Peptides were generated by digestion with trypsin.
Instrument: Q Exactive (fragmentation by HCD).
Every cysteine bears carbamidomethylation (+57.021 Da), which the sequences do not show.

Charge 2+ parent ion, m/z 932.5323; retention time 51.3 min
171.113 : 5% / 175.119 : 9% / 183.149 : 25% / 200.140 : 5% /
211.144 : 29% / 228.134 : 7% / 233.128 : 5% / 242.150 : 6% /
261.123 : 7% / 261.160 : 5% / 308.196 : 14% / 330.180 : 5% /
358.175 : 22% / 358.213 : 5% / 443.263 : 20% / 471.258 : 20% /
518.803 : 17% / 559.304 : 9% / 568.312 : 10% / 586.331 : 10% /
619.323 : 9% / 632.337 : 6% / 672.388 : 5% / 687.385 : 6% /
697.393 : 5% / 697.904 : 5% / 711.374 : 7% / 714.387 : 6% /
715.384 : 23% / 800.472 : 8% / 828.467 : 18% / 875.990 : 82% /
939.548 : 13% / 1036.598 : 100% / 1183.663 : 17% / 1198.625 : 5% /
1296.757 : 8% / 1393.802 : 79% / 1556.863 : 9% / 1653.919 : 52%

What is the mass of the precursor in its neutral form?
Computed: 1863.050 Da. Method: (m/z − 1.00728) × 2.

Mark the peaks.
| m/z | ion |
|---|---|
| 175.119 | y1 |
| 559.304 | y5 |
| 672.388 | y6 |
| 939.548 | y9 |
| 1036.598 | y10 |
| 518.803 | y10++ |
| 1183.663 | y11 |
| 1296.757 | y12 |
| 1393.802 | y13 |
| 1556.863 | y14 |
| 1653.919 | y15 |
| 875.990 | y16++ |
| 211.144 | b2 |
| 308.196 | b3 |
| 471.258 | b4 |
| 568.312 | b5 |
| 828.467 | b7 |
| 183.149 | a2 |
| 443.263 | a4 |
| 800.472 | a7 |
| 171.113 | int GL |
| 233.128 | int PY-CO |
| 261.123 | int PY |
| 261.160 | int LF |
| 358.175 | int PPY |
| 358.213 | int PLF |
| 715.384 | int PPYPLF |

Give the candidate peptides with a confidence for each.
LPPYPLFPPGLIPGMVR
Estimated confidence: 99%
Competing matches: none found

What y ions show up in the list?
y1, y5, y6, y9, y10, y11, y12, y13, y14, y15 and y16.